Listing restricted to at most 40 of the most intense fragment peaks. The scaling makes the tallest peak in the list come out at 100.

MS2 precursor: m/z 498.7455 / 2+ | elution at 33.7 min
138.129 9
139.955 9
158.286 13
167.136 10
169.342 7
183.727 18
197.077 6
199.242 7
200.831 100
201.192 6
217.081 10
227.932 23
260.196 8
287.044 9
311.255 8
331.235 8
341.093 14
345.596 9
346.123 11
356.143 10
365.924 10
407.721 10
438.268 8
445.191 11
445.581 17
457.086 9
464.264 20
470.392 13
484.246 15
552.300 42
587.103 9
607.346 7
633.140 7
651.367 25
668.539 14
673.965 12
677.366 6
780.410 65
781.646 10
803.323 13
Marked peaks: 260.196 = y2 +LK | 552.300 = y4 +YQ(+0.98) | 651.367 = y5 +V | 780.410 = y6 +E | 217.081 = b2 +TD | 346.123 = b3 +E | 445.191 = b4 +V
Candidates, best first:
1. TDEVYQ(+0.98)LK [fairly confident]
Modifications: deamidation on Q6 | Chemical formula: C44H69N9O17 | Theoretical neutral mass: 995.4811 Da | Precursor error: -4.7 ppm | Matched intensity: 28% | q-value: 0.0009 | From protein: Peptidase M24 domain-containing protein (101746307, A0A8R2AWE7) | Residues: 246-253 | Taxon: Bombyx mori

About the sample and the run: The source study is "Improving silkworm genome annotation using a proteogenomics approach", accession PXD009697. Origin (species): Bombyx mori. Proteolytic enzyme: trypsin. Instrument: LTQ Orbitrap.